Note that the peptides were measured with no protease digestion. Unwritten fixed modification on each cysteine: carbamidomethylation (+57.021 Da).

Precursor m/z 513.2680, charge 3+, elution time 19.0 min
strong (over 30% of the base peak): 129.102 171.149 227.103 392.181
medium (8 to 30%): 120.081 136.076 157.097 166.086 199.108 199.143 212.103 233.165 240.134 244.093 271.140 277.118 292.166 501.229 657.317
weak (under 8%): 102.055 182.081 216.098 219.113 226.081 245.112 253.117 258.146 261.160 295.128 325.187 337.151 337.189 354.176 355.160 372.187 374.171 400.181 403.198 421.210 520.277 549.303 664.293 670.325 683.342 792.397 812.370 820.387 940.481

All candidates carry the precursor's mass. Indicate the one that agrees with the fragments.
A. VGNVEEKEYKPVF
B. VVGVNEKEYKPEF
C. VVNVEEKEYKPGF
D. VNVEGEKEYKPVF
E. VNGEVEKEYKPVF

B fits best. Count the b and y ions that match: 4 for A, 9 for B, 3 for C, 2 for D and 4 for E.

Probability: 99%
Identified fragments:
immonium E 102.055
immonium F 120.081
immonium Y 136.076
y1 166.086
a2 171.149
b2 199.143
internal GVN 271.140
y2-H2O 277.118
y2 295.128
internal NEK-H2O 354.176
internal NEK 372.187
y3-H2O 374.171
y3 392.181
internal GVNE 400.181
internal KEY-H2O 403.198
internal KEY 421.210
internal NEKE 501.229
y4 520.277
internal KEYK 549.303
y11++ 670.325
y5 683.342
y6 812.370
y7 940.481